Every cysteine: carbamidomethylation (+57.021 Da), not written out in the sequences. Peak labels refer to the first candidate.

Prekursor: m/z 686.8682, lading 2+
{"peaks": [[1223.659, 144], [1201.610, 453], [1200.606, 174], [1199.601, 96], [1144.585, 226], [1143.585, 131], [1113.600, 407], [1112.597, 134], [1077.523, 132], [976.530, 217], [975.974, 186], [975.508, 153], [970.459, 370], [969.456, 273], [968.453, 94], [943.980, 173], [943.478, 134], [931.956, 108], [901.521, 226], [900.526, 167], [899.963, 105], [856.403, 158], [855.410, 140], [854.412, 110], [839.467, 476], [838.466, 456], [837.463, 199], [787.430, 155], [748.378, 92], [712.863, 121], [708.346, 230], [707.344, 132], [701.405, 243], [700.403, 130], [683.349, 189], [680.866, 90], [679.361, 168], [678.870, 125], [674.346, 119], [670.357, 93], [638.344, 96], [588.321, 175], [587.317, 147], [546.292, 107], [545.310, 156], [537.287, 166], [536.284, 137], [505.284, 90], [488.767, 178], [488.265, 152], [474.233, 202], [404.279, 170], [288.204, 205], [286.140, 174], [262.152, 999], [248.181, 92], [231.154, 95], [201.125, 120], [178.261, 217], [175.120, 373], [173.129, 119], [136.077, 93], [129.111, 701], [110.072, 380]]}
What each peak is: 110.072 (H immonium), 175.120 (y1), 262.152 (y2), 286.140 (b3), 474.233 (y4), 536.284 (b5), 587.317 (y5), 700.403 (y6), 837.463 (y7)
Sequence: VADIHHLLPDSR
Probability correct: 90%
Chemical formula: C60H97N19O18
Error: -2.9 ppm
Matched intensity: 21%
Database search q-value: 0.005
Protein: prephenate dehydratase (pheA, Q2KDY0)
Species: Rhizobium etli
Precursor neutral mass: 1371.722 Da
Order not fixed by the main ion series: V1-D3, I4-H5, P9-D10

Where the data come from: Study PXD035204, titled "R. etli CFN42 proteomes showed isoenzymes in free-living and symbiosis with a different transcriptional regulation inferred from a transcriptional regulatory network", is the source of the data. The sample derives from Rhizobium etli CFN 42. Sample details: strain: CFN42; material: bacteroids from root nodules; setting: symbiosis with Phaseolus vulgaris; time: 18 days post-inoculation. Proteins were subjected to digestion with trypsin. Fragmentation: HCD; instrument: LTQ.